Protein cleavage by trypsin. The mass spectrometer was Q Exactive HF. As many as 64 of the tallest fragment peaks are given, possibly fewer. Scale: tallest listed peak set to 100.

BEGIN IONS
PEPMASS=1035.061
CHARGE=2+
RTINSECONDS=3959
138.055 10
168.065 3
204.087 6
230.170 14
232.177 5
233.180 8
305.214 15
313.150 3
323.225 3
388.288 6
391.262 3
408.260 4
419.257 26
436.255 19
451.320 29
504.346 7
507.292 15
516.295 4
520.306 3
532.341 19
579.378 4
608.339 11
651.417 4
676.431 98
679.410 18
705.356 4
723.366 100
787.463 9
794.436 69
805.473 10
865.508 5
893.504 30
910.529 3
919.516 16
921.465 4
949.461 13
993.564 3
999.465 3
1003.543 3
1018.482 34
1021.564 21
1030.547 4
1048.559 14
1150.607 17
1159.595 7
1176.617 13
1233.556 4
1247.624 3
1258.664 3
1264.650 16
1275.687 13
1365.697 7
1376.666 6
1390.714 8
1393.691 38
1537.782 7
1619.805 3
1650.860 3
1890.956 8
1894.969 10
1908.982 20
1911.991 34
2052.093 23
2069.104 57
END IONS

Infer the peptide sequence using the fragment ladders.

The precursor ion at m/z 1035.061 carries charge 2+, so its neutral mass is 2068.107 Da.

Beginning at water plus a proton (19.018), read the y ions from the C-terminus:
y1 451.320: +432.302 = K(+304.21)
y2 579.378: +128.058 = Q
y3 676.431: +97.053 = P
y4 805.473: +129.042 = E
y5 919.516: +114.043 = N
y6 1048.559: +129.043 = E
y7 1176.617: +128.058 = Q
y8 1275.687: +99.070 = V
y9 1390.714: +115.027 = D
y10 1537.782: +147.068 = F
y11 1650.860: +113.078 = L/I
The whole peptide (MH+) lies 418.25 above the last y ion, matching N with the terminal +304.21

b series, read from the N-terminus, beginning at a proton (1.007):
b1 419.257: +418.250 = N with the terminal +304.21
b2 532.341: +113.084 = L/I
b3 679.410: +147.069 = F
b4 794.436: +115.026 = D
b5 893.504: +99.068 = V
b6 1021.564: +128.060 = Q
b7 1150.607: +129.043 = E
b8 1264.650: +114.043 = N
b9 1393.691: +129.041 = E
Last b ion to MH+ minus water: 657.41 = an unresolved gap

(+304.21)-NLFDVQENEPQK(+304.21) is the matched peptide, and its calculated mass is 2068.109 Da. The masses do not tell L from I, so that choice is not read from the ladders.

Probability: 0.99
Labelled peaks:
mz,ion
676.431,y3
794.436,b4
2069.104,p
1393.691,b9
893.504,b5
451.320,y1
419.257,b1
1021.564,b6
532.341,b2
679.410,b3
1150.607,b7
1264.650,b8
919.516,y5
305.214,tag ion
1048.559,y6
1275.687,y8
1176.617,y7
805.473,y4
787.463,y4-H2O
1390.714,y9
504.346,a2
1159.595,y7-NH3
1537.782,y10
1365.697,a9
1376.666,b9-NH3
865.508,a5
579.378,y2
1030.547,y6-H2O
651.417,a3
391.262,a1
993.564,a6
1258.664,y8-NH3
1650.860,y11
1247.624,b8-NH3